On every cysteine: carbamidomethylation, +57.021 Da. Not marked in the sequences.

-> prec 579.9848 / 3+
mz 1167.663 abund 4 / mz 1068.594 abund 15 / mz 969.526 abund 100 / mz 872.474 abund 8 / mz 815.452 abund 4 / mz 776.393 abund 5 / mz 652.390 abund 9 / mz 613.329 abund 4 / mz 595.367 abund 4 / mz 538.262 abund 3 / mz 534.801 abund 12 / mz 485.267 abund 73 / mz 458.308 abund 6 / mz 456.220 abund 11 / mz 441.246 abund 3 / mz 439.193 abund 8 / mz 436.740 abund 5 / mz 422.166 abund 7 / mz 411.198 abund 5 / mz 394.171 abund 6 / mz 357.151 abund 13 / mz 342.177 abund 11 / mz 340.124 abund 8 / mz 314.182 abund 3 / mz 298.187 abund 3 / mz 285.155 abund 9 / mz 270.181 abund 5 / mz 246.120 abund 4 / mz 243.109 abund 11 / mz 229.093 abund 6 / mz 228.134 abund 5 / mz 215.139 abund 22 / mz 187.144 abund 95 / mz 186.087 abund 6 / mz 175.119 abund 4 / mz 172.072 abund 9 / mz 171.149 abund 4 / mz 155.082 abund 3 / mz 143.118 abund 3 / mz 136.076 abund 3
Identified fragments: 175.119 (y(1)+ +R), 458.308 (y(4)+ +AVL), 595.367 (y(5)+ +H), 298.187 (y(5)++), 652.390 (y(6)+ +G), 815.452 (y(7)+ +Y), 872.474 (y(8)+ +G), 436.740 (y(8)++), 969.526 (y(9)+ +P), 485.267 (y(9)++), 1068.594 (y(10)+ +V), 534.801 (y(10)++), 1167.663 (y(11)+ +V), 215.139 (b(2)+ +TL), 187.144 (a(2)+), 155.082 (PG internal), 172.072 (NG internal), 186.087 (GQ internal), 228.134 (LN internal), 229.093 (NGG internal), 243.109 (GGQ internal), 285.155 (LNG internal), 342.177 (LNGG internal), 357.151 (NGGQ internal), 136.076 (imm. Y)
Peptide: TLNGGQVVPGYGHAVLR (prob. 0.99)
Mods: none
Mass error: +0.2 ppm
Matched intensity: 85%
Precursor neutral mass: 1736.933 Da
Order not fixed by the main ion series: T1-L2, N3-Q6, A14-L16

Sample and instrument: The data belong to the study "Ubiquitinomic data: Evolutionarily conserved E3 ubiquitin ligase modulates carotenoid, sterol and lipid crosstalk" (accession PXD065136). Material from Phaffia rhodozyma was analysed. Conditions of this sample: strain: CBS 6938; material: cells; time: 12 h culture; extract: K-ε-GG ubiquitin remnant peptide enrichment. Protein digestion was performed with trypsin. Instrument = Q Exactive HF-X; fragmentation = HCD.